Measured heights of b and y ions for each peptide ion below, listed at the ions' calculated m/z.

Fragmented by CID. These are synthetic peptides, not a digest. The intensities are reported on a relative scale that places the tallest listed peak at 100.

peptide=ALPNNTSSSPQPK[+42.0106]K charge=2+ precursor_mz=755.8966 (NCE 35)
414.271|4 [y3]
639.382|3 [y5]
663.836|100 [y12^2]
726.414|2 [y6]
813.446|1 [y7]
900.479|2 [y8]
1001.526|1 [y9]
1097.522|3 [b11]
1115.569|1 [y10]
1326.665|2 [y12]
1364.680|1 [b13]

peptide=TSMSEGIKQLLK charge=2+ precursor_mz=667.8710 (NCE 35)
260.197|10 [y2]
320.127|2 [b3]
371.763|2 [y6^2]
373.281|9 [y3]
400.274|4 [y7^2]
407.159|4 [b4]
417.705|3 [b8^2]
464.795|4 [y8^2]
481.734|5 [b9^2]
501.340|25 [y4]
508.311|40 [y9^2]
536.202|5 [b5]
538.276|11 [b10^2]
573.831|100 [y10^2]
593.224|4 [b6]
594.818|5 [b11^2]
617.347|46 [y11^2]
629.434|47 [y5]
706.308|11 [b7]
742.519|12 [y6]
799.540|86 [y7]
834.403|4 [b8]
928.583|28 [y8]
962.461|22 [b9]
1015.615|57 [y9]
1075.545|32 [b10]
1146.655|16 [y10]
1188.629|35 [b11]

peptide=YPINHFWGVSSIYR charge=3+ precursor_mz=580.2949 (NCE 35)
175.119|2 [y1]
226.137|2 [y3^2]
261.123|6 [b2]
313.169|7 [y5^2]
338.182|12 [y2]
362.703|2 [y6^2]
374.207|3 [b3]
386.692|5 [b6^2]
391.214|7 [y7^2]
451.266|14 [y3]
479.732|37 [b7^2]
484.253|12 [y8^2]
488.250|8 [b4]
508.243|13 [b8^2]
538.298|29 [y4]
557.788|48 [y9^2]
601.293|9 [b10^2]
625.330|100 [y5]
626.317|39 [y10^2]
644.809|4 [b11^2]
683.339|12 [y11^2]
701.351|4 [b12^2]
724.399|11 [y6]
739.881|48 [y12^2]
772.378|11 [b6]
781.420|50 [y7]
782.883|22 [b13^2]
788.407|52 [y13^2]
958.457|4 [b7]
967.500|9 [y8]
1015.478|6 [b8]
1114.547|5 [b9]

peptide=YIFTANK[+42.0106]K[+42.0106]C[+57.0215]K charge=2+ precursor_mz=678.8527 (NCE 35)
277.155|17 [b2]
307.143|6 [y2]
416.721|2 [y6^2]
424.223|9 [b3]
467.245|1 [y7^2]
477.249|15 [y3]
525.271|6 [b4]
525.785|1 [b8^2]
540.779|100 [y8^2]
596.308|9 [b5]
597.321|6 [y9^2]
647.354|11 [y4]
710.351|2 [b6]
761.397|47 [y5]
832.435|30 [y6]
880.456|6 [b7]
933.482|46 [y7]
1050.562|5 [b8]
1080.551|47 [y8]
1193.635|2 [y9]
1210.593|7 [b9]